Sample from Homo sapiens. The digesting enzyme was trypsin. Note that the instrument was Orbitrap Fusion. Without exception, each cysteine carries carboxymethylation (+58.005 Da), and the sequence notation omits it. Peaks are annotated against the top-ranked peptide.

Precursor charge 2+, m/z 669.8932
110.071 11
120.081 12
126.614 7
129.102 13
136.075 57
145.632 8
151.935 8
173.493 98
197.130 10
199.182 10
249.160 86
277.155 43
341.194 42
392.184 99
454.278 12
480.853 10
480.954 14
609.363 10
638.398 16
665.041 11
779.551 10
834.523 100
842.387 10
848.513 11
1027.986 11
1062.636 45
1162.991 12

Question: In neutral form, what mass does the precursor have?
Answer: (m/z − 1.00728) × 2 = 1337.772 Da.

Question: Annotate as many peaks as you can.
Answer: y3 +HGK at 341.194; y4 +I at 454.278; y6 +LA at 638.398; y8 +PV at 834.523; y10 +DL at 1062.636; b2 +YI at 277.155; b3 +D at 392.184; y1-H2O at 129.102; a2 at 249.160; internal PV at 197.130; Imm-H at 110.071; Imm-Y at 136.075

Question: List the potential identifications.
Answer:
1) YIDLPVLAIHGK	99%